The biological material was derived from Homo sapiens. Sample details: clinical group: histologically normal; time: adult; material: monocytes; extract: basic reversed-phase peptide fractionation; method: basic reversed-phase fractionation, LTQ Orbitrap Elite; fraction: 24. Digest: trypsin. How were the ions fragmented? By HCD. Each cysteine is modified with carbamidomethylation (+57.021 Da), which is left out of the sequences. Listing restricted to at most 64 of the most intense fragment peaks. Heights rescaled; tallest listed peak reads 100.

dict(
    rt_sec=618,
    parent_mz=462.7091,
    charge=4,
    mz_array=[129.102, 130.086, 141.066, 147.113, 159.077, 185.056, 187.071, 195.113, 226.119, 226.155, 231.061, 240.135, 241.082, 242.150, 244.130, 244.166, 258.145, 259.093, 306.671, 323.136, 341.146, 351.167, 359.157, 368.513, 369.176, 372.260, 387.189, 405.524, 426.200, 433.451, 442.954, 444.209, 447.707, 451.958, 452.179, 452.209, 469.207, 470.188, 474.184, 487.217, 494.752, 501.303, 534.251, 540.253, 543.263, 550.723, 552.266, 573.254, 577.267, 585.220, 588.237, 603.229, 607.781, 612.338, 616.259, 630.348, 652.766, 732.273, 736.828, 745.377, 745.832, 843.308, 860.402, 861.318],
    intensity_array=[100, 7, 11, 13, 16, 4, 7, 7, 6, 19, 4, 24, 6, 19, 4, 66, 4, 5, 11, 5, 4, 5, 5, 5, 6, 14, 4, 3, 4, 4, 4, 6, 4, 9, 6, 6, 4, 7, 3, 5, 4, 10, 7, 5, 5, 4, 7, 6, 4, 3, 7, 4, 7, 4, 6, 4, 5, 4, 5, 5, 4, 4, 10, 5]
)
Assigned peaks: y1-H2O+ at 129.102 | y1-NH3+ at 130.086 | y1+ at 147.113 | y2-H2O+ at 226.155 | internal-DD at 231.061 | internal-EK-H2O at 240.135 | internal-EE-H2O at 241.082 | y4-H2O++ at 242.150 | internal-DK at 244.130 | y2+ at 244.166 | internal-EK at 258.145 | internal-EE at 259.093 | y5-H2O++ at 306.671 | b3-NH3+ at 341.146 | internal-DKD at 359.157 | y9+++ at 368.513 | internal-EKE-H2O at 369.176 | y3+ at 372.260 | internal-EKE at 387.189 | b4-H2O+ at 469.207 | b4-NH3+ at 470.188 | internal-DKDD at 474.184 | b4+ at 487.217 | y8++ at 494.752 | y4+ at 501.303 | y13+++ at 540.253 | y9-H2O++ at 543.263 | y9++ at 552.266 | y10-H2O++ at 607.781 | y5-H2O+ at 612.338 | b5+ at 616.259 | y5+ at 630.348 | y12-H2O++ at 736.828 | y6+ at 745.377 | y12++ at 745.832 | b7-NH3+ at 843.308 | y7+ at 860.402
What it could be:
- (carb)-GEKEEEDKDDEEKPK, probability 99%
Chemical formula: C74H118N20O35
Error: +0.2 ppm
Intensity explained: 73%
Bond coverage: 13 of 14
Stretches of unproven order: G1-E2